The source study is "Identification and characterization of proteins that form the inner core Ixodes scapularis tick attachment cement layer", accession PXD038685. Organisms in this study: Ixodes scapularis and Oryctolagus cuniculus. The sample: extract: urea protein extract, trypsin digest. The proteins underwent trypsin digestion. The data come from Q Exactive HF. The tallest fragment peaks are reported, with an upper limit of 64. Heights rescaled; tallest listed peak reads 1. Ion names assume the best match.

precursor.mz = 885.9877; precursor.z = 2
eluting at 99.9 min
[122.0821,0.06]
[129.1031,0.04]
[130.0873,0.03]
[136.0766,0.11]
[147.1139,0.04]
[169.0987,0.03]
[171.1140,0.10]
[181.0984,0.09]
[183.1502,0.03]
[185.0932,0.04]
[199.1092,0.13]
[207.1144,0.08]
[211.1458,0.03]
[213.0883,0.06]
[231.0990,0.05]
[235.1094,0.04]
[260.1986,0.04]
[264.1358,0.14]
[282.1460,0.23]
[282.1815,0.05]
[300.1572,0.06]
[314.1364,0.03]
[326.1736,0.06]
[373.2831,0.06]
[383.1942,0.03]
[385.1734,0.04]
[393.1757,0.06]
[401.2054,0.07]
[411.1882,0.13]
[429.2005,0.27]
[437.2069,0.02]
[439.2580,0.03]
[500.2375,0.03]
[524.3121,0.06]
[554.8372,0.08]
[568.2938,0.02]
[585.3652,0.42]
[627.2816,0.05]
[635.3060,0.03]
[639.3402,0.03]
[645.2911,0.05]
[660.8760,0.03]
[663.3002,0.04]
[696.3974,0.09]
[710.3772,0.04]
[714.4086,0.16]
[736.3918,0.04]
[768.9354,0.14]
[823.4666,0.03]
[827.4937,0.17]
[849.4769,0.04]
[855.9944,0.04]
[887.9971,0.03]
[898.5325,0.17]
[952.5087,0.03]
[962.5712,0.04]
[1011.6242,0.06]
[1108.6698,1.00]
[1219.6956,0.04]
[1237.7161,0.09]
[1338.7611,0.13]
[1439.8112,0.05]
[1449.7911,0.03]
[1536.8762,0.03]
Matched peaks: {"y1": 147.1139, "y2": 260.1986, "y3": 373.2831, "y5": 585.3652, "y6": 714.4086, "y7": 827.4937, "y8": 898.5325, "y9": 1011.6242, "y10": 1108.6698, "y10 2+": 554.8372, "y11": 1237.7161, "y12": 1338.7611, "y13": 1439.8112, "y14": 1536.8762, "y14 2+": 768.9354, "b2": 235.1094, "b6": 663.3002, "y1-H2O": 129.1031, "y1-NH3": 130.0873, "y6-H2O": 696.3974, "y11-H2O": 1219.6956, "y12-H2O 2+": 660.8760, "b6-H2O": 645.2911, "a2": 207.1144, "a6": 635.3060, "internal AP": 169.0987, "internal PT-CO": 171.1140, "internal PT-H2O": 181.0984, "internal PL-CO": 183.1502, "internal PD-CO": 185.0932, "internal PT": 199.1092, "internal PL": 211.1458, "internal PD": 213.0883, "internal TE": 231.0990, "internal PTT-H2O": 282.1460, "internal PLA": 282.1815, "internal PTT": 300.1572, "internal PDL": 326.1736, "internal PTTE": 429.2005, "internal PDLL": 439.2580, "internal PLAIE": 524.3121, "internal PTTEPL": 639.3402, "imm. Y": 136.0766}
Match: YAPTTEPLAIEPDLLK, high
Mods: none
Elemental formula: C82H131N17O26
Monoisotopic mass: 1769.9451 Da
Intensity explained: 82%
Backbone bonds with an ion: 13 of 15
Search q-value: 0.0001
Protein: Glutathione peroxidase (IscW_ISCW022517, B7QG63)
Location: 105-120
Measured neutral mass: 1769.961 Da
Residues the ladder does not order: Y1-A2, P12-D13